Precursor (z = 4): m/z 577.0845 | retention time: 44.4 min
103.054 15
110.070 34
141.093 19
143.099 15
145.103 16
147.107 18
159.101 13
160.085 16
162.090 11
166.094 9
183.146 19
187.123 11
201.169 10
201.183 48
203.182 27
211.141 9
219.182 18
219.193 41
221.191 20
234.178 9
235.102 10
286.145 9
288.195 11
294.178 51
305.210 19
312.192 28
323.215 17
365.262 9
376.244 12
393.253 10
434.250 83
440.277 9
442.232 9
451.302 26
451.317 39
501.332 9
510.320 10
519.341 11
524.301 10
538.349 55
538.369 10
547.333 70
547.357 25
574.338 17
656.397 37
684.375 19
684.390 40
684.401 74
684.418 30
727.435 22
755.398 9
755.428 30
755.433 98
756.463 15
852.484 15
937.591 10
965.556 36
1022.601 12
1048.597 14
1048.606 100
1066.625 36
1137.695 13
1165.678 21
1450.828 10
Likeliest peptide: [iTRAQ8plex]-ELHAPLTVVADGLFSK[iTRAQ8plex] [99%]
Modified residues: an iTRAQ 8-plex tag on the N-terminus and an iTRAQ 8-plex tag on K16 | Calculated mass: 2304.3303 Da | Share of listed intensity explained: 55%
Fragment matches: y1 (451.317); y2 (538.349); y11++ (727.435); b1 (434.250); b2 (547.333); b3 (684.401); b4 (755.433); b5 (852.484); b6 (965.556); b7 (1066.625); b8 (1165.678); b11 (1450.828); b7-H2O (1048.606); b8-H2O++ (574.338); a2 (519.341); a3 (656.397); a8 (1137.695); internal PLT-H2O (294.178); internal PLT (312.192); imm H (110.070); intact tag (305.210)

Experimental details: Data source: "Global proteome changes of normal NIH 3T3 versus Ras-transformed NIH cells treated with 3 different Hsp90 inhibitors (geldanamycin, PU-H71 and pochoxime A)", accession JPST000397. Sample species: Mus musculus. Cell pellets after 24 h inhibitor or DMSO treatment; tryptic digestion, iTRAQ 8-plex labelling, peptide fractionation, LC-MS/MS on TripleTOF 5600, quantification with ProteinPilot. Conditions of this sample: material: cultured fibroblast cells; time: 24 h treatment; medium: DMEM with 10% fetal bovine serum; mixed in run: normal NIH-3T3 and Ras-transformed NIH-3T3 cells treated with vehicle (DMSO), geldanamycin, PU-H71 or pochoxime A. The proteins had been digested by trypsin. Note that the instrument was TripleTOF 5600.